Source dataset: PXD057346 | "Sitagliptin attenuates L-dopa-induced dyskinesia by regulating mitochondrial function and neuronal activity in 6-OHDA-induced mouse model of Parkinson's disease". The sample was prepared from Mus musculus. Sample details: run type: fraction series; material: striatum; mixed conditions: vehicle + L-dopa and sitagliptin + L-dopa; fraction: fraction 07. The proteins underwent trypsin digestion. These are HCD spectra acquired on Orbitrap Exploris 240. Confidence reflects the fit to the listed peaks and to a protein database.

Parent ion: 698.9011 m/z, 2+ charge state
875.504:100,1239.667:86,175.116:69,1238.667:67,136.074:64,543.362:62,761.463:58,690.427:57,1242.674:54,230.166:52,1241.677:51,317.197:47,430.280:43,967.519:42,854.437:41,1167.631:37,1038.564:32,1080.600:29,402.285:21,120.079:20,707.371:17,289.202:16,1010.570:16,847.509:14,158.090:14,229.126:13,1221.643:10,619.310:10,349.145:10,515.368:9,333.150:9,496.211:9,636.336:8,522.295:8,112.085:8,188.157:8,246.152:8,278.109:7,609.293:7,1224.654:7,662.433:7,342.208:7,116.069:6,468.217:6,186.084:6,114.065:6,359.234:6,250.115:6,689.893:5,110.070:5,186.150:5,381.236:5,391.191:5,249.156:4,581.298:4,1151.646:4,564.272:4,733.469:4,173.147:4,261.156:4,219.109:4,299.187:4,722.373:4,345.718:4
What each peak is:
112.09  imm R-NH3
120.08  imm F
136.07  imm Y
158.09  y1-NH3+
175.12  y1+
186.08  internal AN
219.11  internal FA
229.13  y2-NH3+
230.17  whole tag
246.15  y2+
250.12  internal NY-CO
261.16  internal IF
278.11  internal NY
289.20  a1+
317.20  b1+
333.15  internal FAN
342.21  y3-NH3+
349.15  internal ANY
359.23  y3+
391.19  internal NYI
402.29  a2+
430.28  b2+
496.21  internal FANY
515.37  a3+
522.30  y4+
543.36  b3+
619.31  y5-NH3+
636.34  y5+
662.43  a4+
689.89  precursor-H2O++
690.43  b4+
707.37  y6+
733.47  a5+
761.46  b5+
847.51  a6+
854.44  y7+
875.50  b6+
967.52  y8+
1010.57  a7+
1038.56  b7+
1080.60  y9+
1151.65  b8+
Peptide call: (+229.16)-SIIFANYIAR
Confidence: near certain, 99%
Chemical formula: C63[13C]4H106N15[15N]O16
Backbone bonds with an ion: 9 of 9
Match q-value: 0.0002
Neutral mass: 1395.788 Da
Order not fixed by the main ion series: none